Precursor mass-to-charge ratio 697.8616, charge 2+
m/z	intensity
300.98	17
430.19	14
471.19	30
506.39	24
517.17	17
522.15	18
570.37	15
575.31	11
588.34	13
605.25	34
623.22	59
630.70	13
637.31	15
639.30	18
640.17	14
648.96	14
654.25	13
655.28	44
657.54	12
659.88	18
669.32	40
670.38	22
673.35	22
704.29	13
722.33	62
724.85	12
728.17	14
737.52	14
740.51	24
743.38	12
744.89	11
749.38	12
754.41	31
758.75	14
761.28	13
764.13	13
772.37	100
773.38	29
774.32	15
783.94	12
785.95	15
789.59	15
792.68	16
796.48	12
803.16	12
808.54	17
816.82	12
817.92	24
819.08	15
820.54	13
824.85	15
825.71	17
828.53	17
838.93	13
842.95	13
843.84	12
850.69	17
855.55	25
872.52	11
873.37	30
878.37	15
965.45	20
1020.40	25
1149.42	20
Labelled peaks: 522.15: y4; 623.22: y5; 722.33: y6; 878.37: y8; 965.45: y9; 430.19: b4; 517.17: b5; 673.35: b7; 772.37: b8; 873.37: b9; 1020.40: b10; 1149.42: b11; 605.25: y5-18; 704.29: y6-18; 655.28: b7-18; 754.41: b8-18; 773.38: b8 M+1
Ranked matches:
1. DSKVSGVVTFEQV	firm, 99%
Molecular formula: C61H99N15O22
Backbone bonds with an ion: 7 of 12
Neutral mass: 1393.709 Da

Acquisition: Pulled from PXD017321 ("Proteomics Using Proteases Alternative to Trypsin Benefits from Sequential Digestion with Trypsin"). The sample was prepared from Schizosaccharomyces pombe OY26. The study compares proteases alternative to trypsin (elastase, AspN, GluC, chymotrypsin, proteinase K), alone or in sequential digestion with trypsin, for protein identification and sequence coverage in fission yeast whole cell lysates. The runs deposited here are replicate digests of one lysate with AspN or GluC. Experimental condition: strain: oy26; material: whole cell lysate; extract: in-gel digest with AspN. The proteins had been digested by Asp-N. Fragmentation by CID; spectra measured on LTQ Orbitrap Elite. Expect fragment mass errors of up to 0.5 m/z.